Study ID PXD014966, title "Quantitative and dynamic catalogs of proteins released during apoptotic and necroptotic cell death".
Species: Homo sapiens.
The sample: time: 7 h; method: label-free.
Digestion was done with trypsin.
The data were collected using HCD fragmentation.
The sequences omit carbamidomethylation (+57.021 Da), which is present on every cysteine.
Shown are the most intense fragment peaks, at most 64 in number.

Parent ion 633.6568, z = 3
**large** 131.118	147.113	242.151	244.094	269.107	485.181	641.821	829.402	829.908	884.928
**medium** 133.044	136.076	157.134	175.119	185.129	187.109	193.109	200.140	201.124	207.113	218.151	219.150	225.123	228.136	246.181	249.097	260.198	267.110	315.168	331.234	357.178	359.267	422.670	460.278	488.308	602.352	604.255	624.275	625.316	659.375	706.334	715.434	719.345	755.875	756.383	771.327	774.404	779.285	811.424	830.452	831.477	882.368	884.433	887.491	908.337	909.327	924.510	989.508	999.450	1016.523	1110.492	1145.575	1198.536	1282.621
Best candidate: IQFVEHEELDAQELAK [99%]
Elemental formula: C84H131N21O29 | Mass error: +3.4 ppm | Intensity explained: 44% | Backbone bonds with an ion: 13 of 15 | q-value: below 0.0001 | Precursor neutral mass: 1897.949 Da
Fragment annotation:
147.11,y1
829.91,y14^2+i
242.15,b2
829.40,y14^2
641.82,y11^2
884.93,y15-NH3^2
218.15,y2
225.12,b2-NH3
1145.58,y10
659.38,y6
774.40,y7
1016.52,y9
884.43,y15-H2O^2
200.14,y2-H2O
887.49,y8
331.23,y3
756.38,y7-H2O
201.12,y2-NH3
755.88,y13^2
460.28,y4
706.33,y12^2
1282.62,y11
Probably mixed in: HMSEFM(+15.99)ECNLNELVK (3+, m/z 632.95): y2 246.18, b2 269.11, y3 359.27, b4 485.18, y4 488.31, y5 602.35, y6 715.43, b6 779.29, y8 989.51